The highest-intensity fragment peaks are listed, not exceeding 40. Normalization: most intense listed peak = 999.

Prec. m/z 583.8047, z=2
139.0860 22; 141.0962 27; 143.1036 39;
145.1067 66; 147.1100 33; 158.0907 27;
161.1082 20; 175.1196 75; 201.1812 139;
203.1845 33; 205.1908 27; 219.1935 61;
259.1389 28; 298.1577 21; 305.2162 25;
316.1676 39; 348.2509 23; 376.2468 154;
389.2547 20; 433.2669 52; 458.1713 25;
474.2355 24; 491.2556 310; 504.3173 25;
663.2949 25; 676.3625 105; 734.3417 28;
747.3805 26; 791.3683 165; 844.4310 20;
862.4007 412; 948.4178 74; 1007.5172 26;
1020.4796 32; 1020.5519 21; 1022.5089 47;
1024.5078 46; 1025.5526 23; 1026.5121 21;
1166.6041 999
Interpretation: (+304.21)-AGAGDASGTR
Assignment confidence: firm, 99%
PTMs: an iTRAQ 8-plex tag on the N-terminus | Molecular formula: C39[13C]7H79N16[15N]O18 | Precursor error: -3.9 ppm | Intensity explained: 62% | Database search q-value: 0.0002 | Protein: Very-long-chain (3R)-3-hydroxyacyl-CoA dehydratase 2 (HACD2, Q6Y1H2)
Ion assignments: y_1-NH3 (158.0907) | y_1 (175.1196) | y_2-NH3 (259.1389) | y_3-NH3 (316.1676) | a_1 (348.2509) | b_1 (376.2468) | b_2 (433.2669) | y_5-NH3 (474.2355) | y_5 (491.2556) | b_3 (504.3173) | y_7 (663.2949) | b_5 (676.3625) | y_8 (734.3417) | b_6 (747.3805) | y_9 (791.3683) | parent (1166.6041)

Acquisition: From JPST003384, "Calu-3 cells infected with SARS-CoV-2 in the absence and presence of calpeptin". Species sampled: Homo sapiens. Sample conditions: strain: Calu-3; material: cells. Protein cleavage by trypsin. The instrument was TripleTOF 5600.